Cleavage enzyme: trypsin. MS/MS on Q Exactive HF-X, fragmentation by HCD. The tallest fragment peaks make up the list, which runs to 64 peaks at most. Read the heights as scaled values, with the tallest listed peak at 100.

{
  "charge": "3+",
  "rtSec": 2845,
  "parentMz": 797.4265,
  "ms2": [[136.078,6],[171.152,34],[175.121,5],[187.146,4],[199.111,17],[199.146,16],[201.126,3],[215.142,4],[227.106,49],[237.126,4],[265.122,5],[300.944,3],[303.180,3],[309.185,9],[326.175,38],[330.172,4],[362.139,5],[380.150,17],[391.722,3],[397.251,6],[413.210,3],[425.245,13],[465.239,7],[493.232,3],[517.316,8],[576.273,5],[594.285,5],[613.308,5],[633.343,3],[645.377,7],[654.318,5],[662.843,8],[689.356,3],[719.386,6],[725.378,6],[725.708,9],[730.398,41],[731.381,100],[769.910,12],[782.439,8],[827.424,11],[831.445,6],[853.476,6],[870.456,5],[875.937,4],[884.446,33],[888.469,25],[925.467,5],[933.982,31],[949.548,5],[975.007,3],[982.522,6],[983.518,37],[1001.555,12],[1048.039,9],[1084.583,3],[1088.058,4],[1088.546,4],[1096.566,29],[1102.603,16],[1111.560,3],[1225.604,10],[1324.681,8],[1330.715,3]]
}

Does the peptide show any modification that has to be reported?
None.

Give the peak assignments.
171.152	a2
175.121	y1
187.146	internal-TI-28
199.111	internal-PE-28
199.146	b2
215.142	internal-TI
227.106	internal-PE
303.180	y2
326.175	internal-VPE
330.172	internal-DTI
391.722	y6^2
397.251	a4
425.245	b4
517.316	y4
613.308	y10^2
645.377	y5
654.318	internal-PEVVND
662.843	y11^2
719.386	y12^2
731.381	y19^3
769.910	y13^2
782.439	y6
827.424	y14^2
853.476	y7
875.937	y15-17^2
884.446	y15^2
925.467	y16-17^2
933.982	y16^2
975.007	y17-17^2
982.522	y8
983.518	y17^2
1048.039	y18^2
1088.058	y19-17^2
1096.566	y19^2
1111.560	y9
1225.604	y10
1324.681	y11

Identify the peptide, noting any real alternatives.
VVPEVVNDTIVNEEAHQTIQR (very high)